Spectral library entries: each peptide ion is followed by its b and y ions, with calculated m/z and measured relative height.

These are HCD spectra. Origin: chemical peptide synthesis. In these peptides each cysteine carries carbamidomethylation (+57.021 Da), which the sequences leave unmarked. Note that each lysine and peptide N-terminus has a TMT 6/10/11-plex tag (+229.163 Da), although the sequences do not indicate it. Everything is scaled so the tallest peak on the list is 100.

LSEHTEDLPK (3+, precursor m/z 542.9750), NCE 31
237.168 | 18 (y2^2+);
293.710 | 1 (y3^2+);
348.698 | 11 (b4^2+);
376.276 | 10 (y1);
399.221 | 14 (b5^2+);
463.743 | 10 (b6^2+);
473.328 | 100 (y2);
521.256 | 99 (b7^2+);
559.329 | 1 (b3);
577.798 | 26 (b8^2+);
586.413 | 12 (y3);
696.388 | 8 (b4);
701.440 | 13 (y4);
830.482 | 9 (y5);
931.530 | 6 (y6);
1041.505 | 6 (b7);
1154.589 | 2 (b8)

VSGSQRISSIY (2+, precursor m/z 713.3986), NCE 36
182.081 | 12 (y1);
295.165 | 6 (y2);
329.239 | 28 (b1);
416.271 | 11 (b2);
422.746 | 27 (b6^2+);
473.292 | 13 (b3);
522.804 | 14 (b8^2+);
560.324 | 16 (b4);
566.320 | 43 (b9^2+);
622.862 | 28 (b10^2+);
688.383 | 18 (b5);
844.484 | 7 (b6);
953.505 | 7 (y8);
1010.527 | 26 (y9);
1097.559 | 100 (y10)

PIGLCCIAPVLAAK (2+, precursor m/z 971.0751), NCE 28
376.276 | 71 (y1);
440.307 | 66 (b2);
447.313 | 48 (y2);
497.328 | 22 (b3);
518.350 | 42 (y3);
610.413 | 49 (b4);
631.434 | 27 (y4);
770.443 | 29 (b5);
827.555 | 100 (y6);
898.592 | 61 (y7);
930.474 | 24 (b6);
1011.676 | 13 (y8);
1043.558 | 38 (b7);
1114.595 | 67 (b8);
1171.707 | 15 (y9);
1310.716 | 13 (b10);
1331.738 | 19 (y10);
1423.800 | 7 (b11);
1494.837 | 9 (b12);
1501.843 | 16 (y12)

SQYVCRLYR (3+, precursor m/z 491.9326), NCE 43
175.119 | 53 (y1);
304.187 | 4 (y4^2+);
317.202 | 25 (b1);
338.182 | 15 (y2);
384.203 | 3 (y5^2+);
433.737 | 2 (y6^2+);
445.261 | 100 (b2);
451.266 | 22 (y3);
512.266 | 18 (b6^2+);
515.269 | 4 (y7^2+);
568.808 | 2 (b7^2+);
579.298 | 5 (y8^2+);
608.324 | 43 (b3);
707.393 | 15 (b4);
767.398 | 1 (y5);
867.423 | 3 (b5)

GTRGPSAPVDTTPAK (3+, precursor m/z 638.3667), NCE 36
272.686 | 24 (y3^2+);
287.192 | 2 (b1);
301.185 | 2 (b4^2+);
323.210 | 3 (y4^2+);
376.276 | 23 (y1);
388.239 | 3 (b2);
393.227 | 4 (b6^2+);
428.746 | 9 (b7^2+);
447.313 | 16 (y2);
477.272 | 13 (b8^2+);
526.806 | 10 (b9^2+);
529.308 | 1 (y8^2+);
544.366 | 91 (y3);
584.320 | 100 (b10^2+);
634.843 | 20 (b11^2+);
645.413 | 13 (y4);
685.380 | 23 (y12^2+);
746.461 | 26 (y5);
769.412 | 3 (b14^2+);
785.447 | 2 (b6);
856.484 | 10 (b7);
861.488 | 12 (y6);
960.556 | 3 (y7);
1052.605 | 3 (b9);
1057.609 | 5 (y8);
1167.632 | 11 (b10);
1268.680 | 2 (b11);
1369.727 | 5 (b12)

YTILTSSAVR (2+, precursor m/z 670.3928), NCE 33
175.119 | 100 (y1);
274.187 | 5 (y2);
345.224 | 4 (y3);
393.234 | 62 (b1);
432.257 | 6 (y4);
494.281 | 41 (b2);
519.289 | 10 (y5);
607.365 | 41 (b3);
620.336 | 19 (y6);
720.449 | 47 (b4);
733.420 | 38 (y7);
821.497 | 20 (b5);
846.504 | 27 (y8);
908.529 | 9 (b6);
947.552 | 62 (y9);
995.561 | 10 (b7);
1066.598 | 23 (b8);
1165.667 | 22 (b9)

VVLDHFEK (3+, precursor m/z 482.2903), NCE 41
329.239 | 35 (b1);
376.276 | 36 (y1);
395.226 | 5 (y4^2+);
397.242 | 16 (b5^2+);
428.307 | 39 (b2);
505.318 | 50 (y2);
541.391 | 17 (b3);
652.387 | 38 (y3);
656.418 | 100 (b4);
789.446 | 3 (y4);
793.477 | 3 (b5);
904.473 | 1 (y5)

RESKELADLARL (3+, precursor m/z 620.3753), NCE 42
132.102 | 7 (y1);
288.203 | 5 (y2);
359.240 | 62 (y3);
386.271 | 13 (b1);
472.324 | 71 (y4);
480.306 | 5 (b4^2+);
515.314 | 7 (b2);
544.827 | 21 (b5^2+);
587.351 | 8 (y5);
601.369 | 8 (b6^2+);
602.346 | 4 (b3);
629.390 | 5 (y9^2+);
636.887 | 10 (b7^2+);
658.388 | 18 (y6);
672.906 | 10 (y10^2+);
694.401 | 100 (b8^2+);
737.427 | 11 (y11^2+);
750.943 | 13 (b9^2+);
771.472 | 9 (y7);
786.461 | 38 (b10^2+);
900.515 | 4 (y8)